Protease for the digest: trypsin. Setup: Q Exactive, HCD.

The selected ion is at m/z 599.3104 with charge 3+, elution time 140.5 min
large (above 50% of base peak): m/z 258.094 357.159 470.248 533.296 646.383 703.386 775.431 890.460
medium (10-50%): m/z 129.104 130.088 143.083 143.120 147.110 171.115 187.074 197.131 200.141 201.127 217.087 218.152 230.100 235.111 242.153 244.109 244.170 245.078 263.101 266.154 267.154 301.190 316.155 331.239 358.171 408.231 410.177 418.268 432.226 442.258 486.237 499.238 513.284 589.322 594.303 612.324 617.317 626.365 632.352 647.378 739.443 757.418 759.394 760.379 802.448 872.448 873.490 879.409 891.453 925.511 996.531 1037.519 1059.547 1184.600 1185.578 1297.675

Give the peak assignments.
890.46 = y8 | 533.30 = y5 | 258.09 = internal PC[+57.0215] | 646.38 = y6 | 775.43 = y7 | 470.25 = internal PC[+57.0215]VL | 218.15 = y2 | 418.27 = y4 | 1037.52 = y9 | 617.32 = internal PC[+57.0215]VLF | 612.32 = b6 | 143.08 = b2 | 245.08 = internal DE | 147.11 = y1 | 499.24 = b5 | 267.15 = y5++ | 759.39 = b7 | 230.10 = internal PC[+57.0215]-CO | 1184.60 = y10 | 129.10 = y1-H2O | 594.30 = b6-H2O | 410.18 = internal FFD | 408.23 = internal LFF | 757.42 = y7-H2O | 316.16 = internal LDS | 1297.68 = y11 | 130.09 = y1-NH3 | 200.14 = y2-H2O | 872.45 = y8-H2O | 201.13 = y2-NH3 | 331.24 = y3

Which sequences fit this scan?
AAPC[+57.0215]VLFFDELDSIAK
Confidence: very strong, 99%

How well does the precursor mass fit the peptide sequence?
Computed m/z 599.3027, giving +12.9 ppm error.

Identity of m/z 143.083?
Ion b2 is the peak at m/z 143.083: the first 2 residues (AA), charge 1+.

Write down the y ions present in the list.
y1, y2, y3, y4, y5, y6, y7, y8, y9, y10 and y11.